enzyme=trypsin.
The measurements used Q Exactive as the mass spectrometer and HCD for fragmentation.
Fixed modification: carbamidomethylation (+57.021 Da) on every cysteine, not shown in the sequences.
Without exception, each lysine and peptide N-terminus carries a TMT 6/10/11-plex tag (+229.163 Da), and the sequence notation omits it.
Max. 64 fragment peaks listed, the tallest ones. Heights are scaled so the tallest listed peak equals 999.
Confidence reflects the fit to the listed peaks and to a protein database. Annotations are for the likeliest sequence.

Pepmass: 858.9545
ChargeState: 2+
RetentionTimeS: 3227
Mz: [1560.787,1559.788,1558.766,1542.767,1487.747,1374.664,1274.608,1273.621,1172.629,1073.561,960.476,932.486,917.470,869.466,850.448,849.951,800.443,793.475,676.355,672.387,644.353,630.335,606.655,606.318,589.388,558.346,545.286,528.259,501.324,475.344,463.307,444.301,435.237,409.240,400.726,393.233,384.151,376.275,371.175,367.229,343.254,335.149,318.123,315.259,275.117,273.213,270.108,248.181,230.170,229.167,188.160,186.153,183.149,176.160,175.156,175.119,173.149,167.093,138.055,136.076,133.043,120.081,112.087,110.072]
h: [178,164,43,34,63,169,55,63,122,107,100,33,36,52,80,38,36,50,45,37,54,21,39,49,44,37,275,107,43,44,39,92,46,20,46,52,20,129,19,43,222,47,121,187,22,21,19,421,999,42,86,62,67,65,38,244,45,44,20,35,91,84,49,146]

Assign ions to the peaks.
  175.119 y1
  335.149 y2
  545.286 y4
  644.353 y5
  917.470 y7
  1273.621 y11
  1374.664 y12
  343.254 b1
  444.301 b2
  501.324 b3
  558.346 b4
  672.387 b5
  800.443 b6
  960.476 b7
  1073.561 b8
  1172.629 b9
  318.123 y2-NH3
  528.259 y4-NH3
  315.259 a1
  932.486 a7
  849.951 p-H2O++
  850.448 p-NH3++
  371.175 PIC internal
  112.087 imm(R-NH3)
  133.043 imm(C(cam))
  230.170 whole tag

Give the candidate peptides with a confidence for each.
LTGGNQCIVPICR, 0.99